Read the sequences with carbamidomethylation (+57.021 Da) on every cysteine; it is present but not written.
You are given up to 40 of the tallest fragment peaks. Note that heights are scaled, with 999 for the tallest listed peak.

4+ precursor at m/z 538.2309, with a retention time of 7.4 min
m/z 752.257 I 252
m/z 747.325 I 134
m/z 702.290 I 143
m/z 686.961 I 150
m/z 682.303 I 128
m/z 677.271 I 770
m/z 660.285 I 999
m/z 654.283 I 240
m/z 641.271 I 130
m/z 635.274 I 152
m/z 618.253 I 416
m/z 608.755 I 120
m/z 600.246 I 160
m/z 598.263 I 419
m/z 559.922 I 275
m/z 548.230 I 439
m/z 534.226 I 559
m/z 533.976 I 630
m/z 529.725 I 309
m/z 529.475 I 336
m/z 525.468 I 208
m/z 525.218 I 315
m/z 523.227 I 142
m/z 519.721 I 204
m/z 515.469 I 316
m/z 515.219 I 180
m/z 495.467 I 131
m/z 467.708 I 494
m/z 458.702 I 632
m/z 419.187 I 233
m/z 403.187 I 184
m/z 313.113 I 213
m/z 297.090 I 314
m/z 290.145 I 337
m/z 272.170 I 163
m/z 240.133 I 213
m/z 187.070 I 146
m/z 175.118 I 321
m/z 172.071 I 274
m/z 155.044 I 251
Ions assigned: 155.044: b(2)-NH3; 172.071: b(2); 175.118: y(1); 187.070: internal GE; 290.145: y(2); 403.187: y(6)++; 419.187: y(3); 458.702: y(7)-H2O++; 467.708: y(7)++; 495.467: y(17)++++; 525.218: y(8)++; 533.976: p-NH3++++; 534.226: p-NH3++++ isotope; 548.230: y(4); 559.922: y(14)+++; 598.263: y(15)+++; 600.246: b(12)-NH3++; 608.755: b(12)++; 618.253: y(10)++; 641.271: y(16)+++; 660.285: y(17)+++; 677.271: y(5); 682.303: y(11)++
Sequence: GNGEDGKEKGEDEKEEEDR [99%]
Mods: none; Monoisotopic mass: 2148.9043 Da; Matched intensity: 69%; Protein: High mobility group nucleosome-binding domain-containing protein 5 (HMGN5, P82970); Neutral mass: 2148.894 Da; Residues the ladder does not order: G1-N2, G6-E8, G10-E11

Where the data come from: Sample: Homo sapiens. The enzyme used for digestion was trypsin. The spectra were recorded with HCD fragmentation.